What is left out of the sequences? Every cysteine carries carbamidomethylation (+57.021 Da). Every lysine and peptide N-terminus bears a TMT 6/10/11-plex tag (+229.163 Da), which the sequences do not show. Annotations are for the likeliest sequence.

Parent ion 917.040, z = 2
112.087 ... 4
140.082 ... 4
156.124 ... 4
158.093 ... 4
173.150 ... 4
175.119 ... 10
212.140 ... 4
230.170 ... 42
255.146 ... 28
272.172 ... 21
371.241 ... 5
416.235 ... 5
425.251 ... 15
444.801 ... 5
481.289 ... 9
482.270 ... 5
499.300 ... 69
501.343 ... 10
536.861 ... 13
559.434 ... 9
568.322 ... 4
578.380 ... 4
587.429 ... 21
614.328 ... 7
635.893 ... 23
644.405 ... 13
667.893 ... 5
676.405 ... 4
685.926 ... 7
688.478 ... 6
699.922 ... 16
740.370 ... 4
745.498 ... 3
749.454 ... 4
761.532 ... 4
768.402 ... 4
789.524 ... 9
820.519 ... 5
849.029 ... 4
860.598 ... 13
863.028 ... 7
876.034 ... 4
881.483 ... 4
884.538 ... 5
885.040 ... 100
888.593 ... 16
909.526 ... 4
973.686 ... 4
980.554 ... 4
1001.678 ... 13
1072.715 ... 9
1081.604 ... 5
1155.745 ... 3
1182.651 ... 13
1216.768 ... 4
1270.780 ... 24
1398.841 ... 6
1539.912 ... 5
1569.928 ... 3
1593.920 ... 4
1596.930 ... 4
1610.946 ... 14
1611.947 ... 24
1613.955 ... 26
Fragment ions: 112.09 = immonium R-NH3, 158.09 = y1-NH3, 175.12 = y1, 230.17 = tag ion, 255.15 = y2-NH3, 272.17 = y2, 371.24 = y3, 481.29 = y4-H2O, 482.27 = y4-NH3, 499.30 = y4, 536.86 = b6²⁺, 559.43 = a1, 587.43 = b1, 614.33 = y5, 667.89 = b8²⁺, 688.48 = b2, 761.53 = a3, 768.40 = y7-CH4SO, 789.52 = b3, 860.60 = a4, 881.48 = y8-CH4SO, 885.04 = prec-CH4SO²⁺, 888.59 = b4, 973.69 = a5, 980.55 = y9-CH4SO, 1001.68 = b5, 1072.72 = b6, 1081.60 = y10-CH4SO, 1155.75 = b7-CH4SO, 1182.65 = y11-CH4SO, 1270.78 = b8-CH4SO, 1398.84 = b9-CH4SO
Peptide candidates:
1. KTTVLAM[Oxidation]DQVPR, 99%
Modifications: oxidation on M7
Elemental formula: C74[13C]8H143N19[15N]2O23S
Theoretical neutral mass: 1832.0595 Da
Backbone bonds with an ion: 11 of 11
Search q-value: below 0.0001
Precursor neutral mass: 1832.065 Da

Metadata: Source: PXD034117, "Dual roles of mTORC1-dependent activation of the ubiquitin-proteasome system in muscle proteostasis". The material is from Mus musculus. Conditions of this sample: material: skeletal muscle. Protease for the digest: trypsin. Spectra were acquired on Q Exactive HF.